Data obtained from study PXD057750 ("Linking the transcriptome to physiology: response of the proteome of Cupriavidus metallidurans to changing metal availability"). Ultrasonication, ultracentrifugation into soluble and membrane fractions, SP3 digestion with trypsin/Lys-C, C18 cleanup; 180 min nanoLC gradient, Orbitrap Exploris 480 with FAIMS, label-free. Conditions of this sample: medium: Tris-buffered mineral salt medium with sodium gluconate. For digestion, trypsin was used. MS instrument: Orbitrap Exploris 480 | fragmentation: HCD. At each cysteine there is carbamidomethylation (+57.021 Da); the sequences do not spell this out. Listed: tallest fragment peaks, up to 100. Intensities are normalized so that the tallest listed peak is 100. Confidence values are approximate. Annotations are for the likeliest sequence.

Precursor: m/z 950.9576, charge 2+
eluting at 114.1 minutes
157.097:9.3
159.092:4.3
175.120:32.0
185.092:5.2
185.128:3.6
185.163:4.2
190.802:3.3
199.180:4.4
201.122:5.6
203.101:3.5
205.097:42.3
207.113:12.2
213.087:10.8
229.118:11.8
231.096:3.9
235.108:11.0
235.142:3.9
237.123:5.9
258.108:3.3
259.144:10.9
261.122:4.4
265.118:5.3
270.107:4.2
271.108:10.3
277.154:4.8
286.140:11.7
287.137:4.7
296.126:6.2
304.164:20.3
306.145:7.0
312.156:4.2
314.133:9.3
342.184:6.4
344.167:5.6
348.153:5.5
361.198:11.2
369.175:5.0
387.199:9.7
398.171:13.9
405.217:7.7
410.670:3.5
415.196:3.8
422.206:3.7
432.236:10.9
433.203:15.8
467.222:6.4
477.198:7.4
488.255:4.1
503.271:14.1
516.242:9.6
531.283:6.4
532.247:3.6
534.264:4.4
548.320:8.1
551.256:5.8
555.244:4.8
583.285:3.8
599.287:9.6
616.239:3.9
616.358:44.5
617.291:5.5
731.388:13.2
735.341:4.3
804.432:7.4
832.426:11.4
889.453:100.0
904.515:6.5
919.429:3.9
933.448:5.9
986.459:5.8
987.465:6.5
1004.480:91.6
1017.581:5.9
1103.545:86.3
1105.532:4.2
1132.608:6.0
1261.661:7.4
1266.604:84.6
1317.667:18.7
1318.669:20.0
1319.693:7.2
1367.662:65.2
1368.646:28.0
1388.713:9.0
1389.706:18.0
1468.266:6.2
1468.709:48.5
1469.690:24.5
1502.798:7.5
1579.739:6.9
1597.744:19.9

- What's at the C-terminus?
  Arginine (R).

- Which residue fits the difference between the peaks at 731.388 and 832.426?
  Gap: 101.038 | Match: threonine (T) | Residue mass: 101.048

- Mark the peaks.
  y1 +R	175.120
y2 +W	361.198
y3 +A	432.236
y4 +A	503.271
y5 +L	616.358
y6 +D	731.388
y7 +T	832.426
y8 +G	889.453
y9 +D	1004.480
y10 +V	1103.545
y11 +Y	1266.604
y12 +T	1367.662
y13 +T	1468.709
y14 +E	1597.744
b2 +FG	205.097
b3 +V	304.164
b4 +E	433.203
b5 +T	534.264
b14	1469.690
y2-NH3	344.167
y9-H2O	986.459
y9-NH3	987.465
y14-H2O	1579.739
b4-H2O	415.196
b5-H2O	516.242
b6-H2O	617.291
internal GV	157.097
internal TT-H2O	185.092
internal LA	185.128
internal VE-CO	201.122
internal TT	203.101
internal ET-H2O	213.087
internal VE	229.118
internal ET	231.096
internal TY-CO	237.123
internal TY	265.118
internal GVE	286.140
Imm-W	159.092

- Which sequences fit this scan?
  FGVETTYVDGTDLAAWR (prob. 0.99)

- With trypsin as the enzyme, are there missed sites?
  Zero.